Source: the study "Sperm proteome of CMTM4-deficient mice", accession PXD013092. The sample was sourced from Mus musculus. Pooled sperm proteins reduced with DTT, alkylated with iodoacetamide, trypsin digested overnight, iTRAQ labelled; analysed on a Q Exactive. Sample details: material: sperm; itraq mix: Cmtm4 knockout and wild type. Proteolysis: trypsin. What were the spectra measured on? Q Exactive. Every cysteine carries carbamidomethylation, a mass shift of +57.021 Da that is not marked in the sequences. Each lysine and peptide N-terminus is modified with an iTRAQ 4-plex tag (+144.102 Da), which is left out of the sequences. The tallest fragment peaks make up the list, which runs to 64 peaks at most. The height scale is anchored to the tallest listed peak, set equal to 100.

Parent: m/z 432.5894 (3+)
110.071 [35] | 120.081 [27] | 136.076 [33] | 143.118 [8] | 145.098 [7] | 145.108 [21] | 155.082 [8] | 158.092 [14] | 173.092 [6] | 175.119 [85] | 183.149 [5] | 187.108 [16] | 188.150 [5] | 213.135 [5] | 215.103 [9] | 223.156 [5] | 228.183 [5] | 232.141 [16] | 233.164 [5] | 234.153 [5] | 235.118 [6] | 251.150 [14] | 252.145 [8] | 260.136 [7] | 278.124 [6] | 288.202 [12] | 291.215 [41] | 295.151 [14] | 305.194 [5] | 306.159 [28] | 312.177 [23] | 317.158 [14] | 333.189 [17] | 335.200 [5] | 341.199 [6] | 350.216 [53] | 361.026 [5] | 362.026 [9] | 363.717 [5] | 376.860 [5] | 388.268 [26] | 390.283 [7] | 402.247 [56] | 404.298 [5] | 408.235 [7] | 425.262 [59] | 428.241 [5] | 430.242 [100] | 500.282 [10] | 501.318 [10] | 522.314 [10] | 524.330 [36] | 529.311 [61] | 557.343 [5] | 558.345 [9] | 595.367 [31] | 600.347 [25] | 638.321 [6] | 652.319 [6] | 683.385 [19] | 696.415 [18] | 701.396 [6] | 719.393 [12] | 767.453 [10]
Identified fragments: y1 = 175.119 | y2 = 312.177 | y3 = 425.262 | y3²⁺ = 213.135 | y4 = 524.330 | y5 = 595.367 | y6 = 696.415 | y7 = 767.453 | b1 = 260.136 | b2 = 317.158 | b3 = 430.242 | b4 = 529.311 | b5 = 600.347 | b6 = 701.396 | y1-NH3 = 158.092 | y2-NH3 = 295.151 | y3-NH3 = 408.235 | b6-H2O = 683.385 | a1 = 232.141 | a3 = 402.247 | a4 = 501.318 | internal AT-CO = 145.098 | internal AT-H2O = 155.082 | internal AT = 173.092 | internal LH-CO = 223.156 | internal LH = 251.150 | internal VLH = 350.216 | H immonium = 110.071 | intact tag = 145.108
Candidate: DGLVATAVLHR (confidence 99%)
Modified residues: only the fixed ones
Theoretical neutral mass: 1294.7479 Da
Precursor error: -1.2 ppm
Share of listed intensity explained: 67%
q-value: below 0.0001
Source protein: Plexin-B2 (Plxnb2, B2RXS4)
Protein positions: 379-389
Order not fixed by the main ion series: none